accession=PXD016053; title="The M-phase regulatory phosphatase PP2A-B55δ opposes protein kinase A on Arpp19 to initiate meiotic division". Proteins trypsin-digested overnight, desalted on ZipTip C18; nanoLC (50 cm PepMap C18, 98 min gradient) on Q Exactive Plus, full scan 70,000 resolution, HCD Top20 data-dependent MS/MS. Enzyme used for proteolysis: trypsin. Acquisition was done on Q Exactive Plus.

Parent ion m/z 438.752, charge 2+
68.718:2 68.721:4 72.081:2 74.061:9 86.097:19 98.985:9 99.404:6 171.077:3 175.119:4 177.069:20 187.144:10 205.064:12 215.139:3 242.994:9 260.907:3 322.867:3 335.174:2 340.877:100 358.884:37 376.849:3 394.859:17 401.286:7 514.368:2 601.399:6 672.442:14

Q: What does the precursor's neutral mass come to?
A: It comes to 875.489 Da, via (m/z − 1.00728) × 2.

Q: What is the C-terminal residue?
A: Residue: arginine (R).

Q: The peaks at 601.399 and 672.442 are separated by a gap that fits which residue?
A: The peaks are 71.043 apart, matching alanine (A) with residue mass 71.037.

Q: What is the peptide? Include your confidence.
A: TCASIILR
Reliability: 99%
Alternative assignments: n/a

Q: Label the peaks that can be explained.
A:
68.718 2 ?
68.721 4 ?
72.081 2 ?
74.061 9 a1
86.097 19 Imm-L/I
98.985 9 ?
99.404 6 ?
171.077 3 ?
175.119 4 y1
177.069 20 a2
187.144 10 ?
205.064 12 b2
215.139 3 ?
242.994 9 ?
260.907 3 ?
322.867 3 ?
335.174 2 ?
340.877 100 ?
358.884 37 ?
376.849 3 ?
394.859 17 ?
401.286 7 y3
514.368 2 y4
601.399 6 y5
672.442 14 y6

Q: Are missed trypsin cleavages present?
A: No, none.

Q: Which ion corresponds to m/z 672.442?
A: The ion at m/z 672.442 is y6, corresponding to the last 6 residues (ASIILR), charge 1+.

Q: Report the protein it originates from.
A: T-complex protein 1 subunit alpha (tcp1.S, Q6NTQ5), residues 371 to 378; it is shared, with other genes numbering 3.

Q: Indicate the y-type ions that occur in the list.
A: y1, y3, y4, y5 and y6.